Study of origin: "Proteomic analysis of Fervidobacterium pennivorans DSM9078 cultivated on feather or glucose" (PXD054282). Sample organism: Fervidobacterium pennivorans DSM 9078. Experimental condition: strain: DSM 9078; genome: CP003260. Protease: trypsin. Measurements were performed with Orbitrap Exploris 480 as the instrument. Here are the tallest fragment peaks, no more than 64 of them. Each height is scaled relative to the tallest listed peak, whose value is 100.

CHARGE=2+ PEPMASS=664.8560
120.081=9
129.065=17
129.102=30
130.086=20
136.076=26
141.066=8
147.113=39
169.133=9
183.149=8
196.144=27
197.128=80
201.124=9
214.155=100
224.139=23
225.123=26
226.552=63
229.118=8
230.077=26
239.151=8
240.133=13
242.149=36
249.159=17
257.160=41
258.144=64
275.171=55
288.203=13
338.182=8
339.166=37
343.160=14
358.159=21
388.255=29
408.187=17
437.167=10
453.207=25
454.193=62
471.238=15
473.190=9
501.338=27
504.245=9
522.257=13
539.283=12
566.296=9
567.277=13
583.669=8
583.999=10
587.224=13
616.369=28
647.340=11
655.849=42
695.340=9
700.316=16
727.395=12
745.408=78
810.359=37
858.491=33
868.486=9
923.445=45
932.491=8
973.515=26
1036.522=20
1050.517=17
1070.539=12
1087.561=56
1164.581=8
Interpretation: QLNDIEDLIQK - very strong
Formula: C57H97N15O21
Calculated monoisotopic mass: 1327.6983 Da
Bond coverage: 9 of 10
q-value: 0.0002
From protein: Monosaccharide ABC transporter substrate-binding protein, CUT2 family (Ferpe_0154, H9U9W4)
Location: 64-74
Protein's organism: Fervidobacterium pennivorans
Assigned peaks:
120.081=9 = unknown
129.065=17 = unknown
129.102=30 = y1-H2O
130.086=20 = y1-NH3
136.076=26 = unknown
141.066=8 = unknown
147.113=39 = y1
169.133=9 = unknown
183.149=8 = unknown
196.144=27 = unknown
197.128=80 = unknown
201.124=9 = int. DI-CO
214.155=100 = a2
224.139=23 = b2-H2O
225.123=26 = b2-NH3
226.552=63 = unknown
229.118=8 = int. DI
230.077=26 = int. ND
239.151=8 = unknown
240.133=13 = unknown
242.149=36 = b2
249.159=17 = unknown
257.160=41 = y2-H2O
258.144=64 = y2-NH3
275.171=55 = y2
288.203=13 = unknown
338.182=8 = b3-H2O
339.166=37 = b3-NH3
343.160=14 = int. LND
358.159=21 = int. DIE
388.255=29 = y3
408.187=17 = unknown
437.167=10 = unknown
453.207=25 = b4-H2O
454.193=62 = b4-NH3
471.238=15 = unknown
473.190=9 = int. DIED
501.338=27 = y4
504.245=9 = unknown
522.257=13 = unknown
539.283=12 = unknown
566.296=9 = b5-H2O
567.277=13 = b5-NH3
583.669=8 = unknown
583.999=10 = unknown
587.224=13 = unknown
616.369=28 = y5
647.340=11 = unknown
655.849=42 = precursor-H2O^2
695.340=9 = b6-H2O
700.316=16 = unknown
727.395=12 = y6-H2O
745.408=78 = y6
810.359=37 = b7-H2O
858.491=33 = y7
868.486=9 = unknown
923.445=45 = b8-H2O
932.491=8 = unknown
973.515=26 = y8
1036.522=20 = b9-H2O
1050.517=17 = unknown
1070.539=12 = y9-NH3
1087.561=56 = y9
1164.581=8 = b10-H2O